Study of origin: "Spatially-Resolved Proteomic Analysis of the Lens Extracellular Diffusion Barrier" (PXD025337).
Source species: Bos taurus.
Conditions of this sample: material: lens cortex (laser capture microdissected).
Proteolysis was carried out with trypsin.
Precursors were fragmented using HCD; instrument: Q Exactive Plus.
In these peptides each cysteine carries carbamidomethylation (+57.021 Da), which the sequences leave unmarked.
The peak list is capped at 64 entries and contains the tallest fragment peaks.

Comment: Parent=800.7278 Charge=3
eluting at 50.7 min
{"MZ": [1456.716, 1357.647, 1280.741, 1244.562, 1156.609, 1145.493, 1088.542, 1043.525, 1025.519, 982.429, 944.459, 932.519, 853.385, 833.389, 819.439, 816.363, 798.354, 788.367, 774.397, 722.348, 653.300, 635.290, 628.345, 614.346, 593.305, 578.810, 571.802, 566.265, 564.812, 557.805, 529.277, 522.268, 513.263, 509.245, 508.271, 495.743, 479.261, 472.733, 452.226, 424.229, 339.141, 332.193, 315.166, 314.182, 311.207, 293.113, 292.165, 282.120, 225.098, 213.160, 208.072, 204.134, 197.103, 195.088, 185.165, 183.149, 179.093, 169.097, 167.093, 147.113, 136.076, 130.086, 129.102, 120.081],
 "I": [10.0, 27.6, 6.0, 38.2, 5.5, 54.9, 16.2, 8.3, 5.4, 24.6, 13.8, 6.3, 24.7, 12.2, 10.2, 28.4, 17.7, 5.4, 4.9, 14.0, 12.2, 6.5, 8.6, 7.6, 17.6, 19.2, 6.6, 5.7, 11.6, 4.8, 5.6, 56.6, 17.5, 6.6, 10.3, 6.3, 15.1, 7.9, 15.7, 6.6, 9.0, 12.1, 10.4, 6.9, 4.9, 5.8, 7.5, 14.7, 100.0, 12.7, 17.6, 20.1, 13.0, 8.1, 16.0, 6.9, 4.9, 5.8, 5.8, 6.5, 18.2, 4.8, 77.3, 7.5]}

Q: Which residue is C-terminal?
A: The residue is lysine (K).

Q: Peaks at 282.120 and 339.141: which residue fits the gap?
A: The two peaks differ by 57.021; this matches glycine (G), residue mass 57.021.

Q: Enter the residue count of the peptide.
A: 22 amino acid residues.

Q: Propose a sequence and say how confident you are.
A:
#1 SHGGLGGSYKVIVYEMENFQGK: 99%

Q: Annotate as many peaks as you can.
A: 120.081: Imm-F, 129.102: y1-H2O, 130.086: y1-NH3, 136.076: Imm-Y, 147.113: y1, 167.093: internal HG-CO, 185.165: internal VI-CO, 195.088: internal HG, 197.103: a2, 204.134: y2, 213.160: internal VI, 225.098: b2, 282.120: b3, 292.165: internal YK, 293.113: internal YE, 314.182: y3-H2O, 315.166: y3-NH3, 332.193: y3, 339.141: b4, 424.229: a5, 452.226: b5, 472.733: b10++, 479.261: y4, 509.245: b6, 513.263: b11-H2O++, 522.268: b11++, 566.265: b7, 578.810: b12++, 593.305: y5, 628.345: b13++, 635.290: b8-H2O, 653.300: b8, 722.348: y6, 774.397: b15++, 788.367: a9, 798.354: b9-H2O, 816.363: b9, 853.385: y7, 944.459: b10, 982.429: y8, 1025.519: b11-H2O, 1043.525: b11, 1088.542: y20++, 1145.493: y9, 1156.609: b12, 1244.562: y10, 1357.647: y11, 1456.716: y12

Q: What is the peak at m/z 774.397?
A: m/z 774.397 corresponds to b15++, i.e. the first 15 residues (SHGGLGGSYKVIVYE), charge 2+.

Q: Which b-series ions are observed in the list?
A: b2, b3, b4, b5, b6, b7, b8, b9, b10, b11, b12, b13 and b15.